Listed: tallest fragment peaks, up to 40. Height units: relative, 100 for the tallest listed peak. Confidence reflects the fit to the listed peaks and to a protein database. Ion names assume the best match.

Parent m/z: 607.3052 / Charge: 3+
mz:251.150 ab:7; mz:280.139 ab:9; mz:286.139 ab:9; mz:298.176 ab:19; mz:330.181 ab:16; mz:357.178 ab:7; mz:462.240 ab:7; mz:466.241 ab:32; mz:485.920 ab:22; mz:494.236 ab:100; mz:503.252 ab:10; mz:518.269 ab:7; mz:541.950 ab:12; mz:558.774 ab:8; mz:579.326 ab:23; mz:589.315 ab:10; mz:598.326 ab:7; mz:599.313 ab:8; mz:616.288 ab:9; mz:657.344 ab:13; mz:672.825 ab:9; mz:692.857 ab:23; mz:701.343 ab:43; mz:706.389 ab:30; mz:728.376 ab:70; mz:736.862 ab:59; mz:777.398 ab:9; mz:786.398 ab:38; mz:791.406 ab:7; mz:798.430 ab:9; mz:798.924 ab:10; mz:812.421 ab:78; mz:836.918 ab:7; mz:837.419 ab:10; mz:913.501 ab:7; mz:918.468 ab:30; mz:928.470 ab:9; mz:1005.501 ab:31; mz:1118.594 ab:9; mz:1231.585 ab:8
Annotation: y7 = 928.470 | y9^2 +ST = 558.774 | y10 +D = 1231.585 | y10^2 = 616.288 | y11^2 +I = 672.825 | y12^2 +G = 701.343 | y13^2 +A = 736.862 | y14^2 +V = 786.398 | y15^2 +T = 836.918 | b8 = 791.406 | y14-H2O^2 = 777.398 | b3-H2O = 330.181 | int. GID = 286.139 | int. AGID = 357.178 | y15^2 13C = 837.419
Best match: FTVAGIDSTHDEMLRK [99%]
Precursor error: +0.2 ppm | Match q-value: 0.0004 | Cleavage: one end was not made by the enzyme

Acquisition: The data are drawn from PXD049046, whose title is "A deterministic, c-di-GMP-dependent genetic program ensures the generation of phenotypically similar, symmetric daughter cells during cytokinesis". The sample derives from Myxococcus xanthus. Experimental condition: material: cells; treatment: biotin 100 µM and cephalexin 35 µg/ml; time: 4 h; medium: 1% CTT liquid medium; extract: streptavidin enrichment of biotinylated proteins, on-bead tryptic digest. Digestion protease: trypsin. Mass spectrometer Orbitrap Exploris 480, fragmentation HCD.